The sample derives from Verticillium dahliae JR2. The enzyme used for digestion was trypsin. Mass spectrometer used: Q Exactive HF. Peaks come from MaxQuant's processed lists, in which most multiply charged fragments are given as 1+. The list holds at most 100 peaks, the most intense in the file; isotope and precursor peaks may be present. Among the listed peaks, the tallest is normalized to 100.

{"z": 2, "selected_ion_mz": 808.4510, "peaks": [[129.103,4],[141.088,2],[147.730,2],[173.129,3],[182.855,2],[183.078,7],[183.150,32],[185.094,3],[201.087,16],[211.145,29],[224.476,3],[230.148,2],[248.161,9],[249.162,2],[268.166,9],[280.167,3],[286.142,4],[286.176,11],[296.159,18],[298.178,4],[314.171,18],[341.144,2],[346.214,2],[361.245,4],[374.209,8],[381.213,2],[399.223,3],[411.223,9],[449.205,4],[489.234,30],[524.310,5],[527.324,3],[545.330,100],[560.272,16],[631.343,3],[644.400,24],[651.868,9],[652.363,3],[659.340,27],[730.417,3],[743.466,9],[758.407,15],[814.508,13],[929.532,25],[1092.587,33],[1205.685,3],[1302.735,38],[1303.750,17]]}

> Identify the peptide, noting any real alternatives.
- [+42.0106]-ASLPLYDAVVPSITK (0.99)

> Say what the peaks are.
129.103 -> y1-H2O, 183.078 -> b2-H2O, 183.150 -> int. LP-CO, 185.094 -> int. PS, 201.087 -> b2, 211.145 -> int. LP, 230.148 -> y2-H2O, 248.161 -> y2, 249.162 -> y2 isotope, 280.167 -> int. SLP-H2O, 286.142 -> int. DAV, 286.176 -> a3, 296.159 -> b3-H2O, 298.178 -> int. SLP, 314.171 -> b3, 361.245 -> y3, 374.209 -> int. PLY, 399.223 -> int. PSIT, 411.223 -> b4, 449.205 -> int. YDAV, 489.234 -> int. PLYD, 524.310 -> b5, 527.324 -> y5-H2O, 545.330 -> y5, 560.272 -> int. PLYDA, 644.400 -> y6, 651.868 -> y12++, 652.363 -> y12++ isotope, 659.340 -> int. PLYDAV, 743.466 -> y7, 814.508 -> y8, 929.532 -> y9, 1092.587 -> y10, 1205.685 -> y11, 1302.735 -> y12

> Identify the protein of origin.
DUF1993 domain-containing protein (BJF96_g71, A0AA44WRS9), residues 2 to 16.

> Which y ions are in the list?
y2, y3, y5, y6, y7, y8, y9, y10, y11 and y12.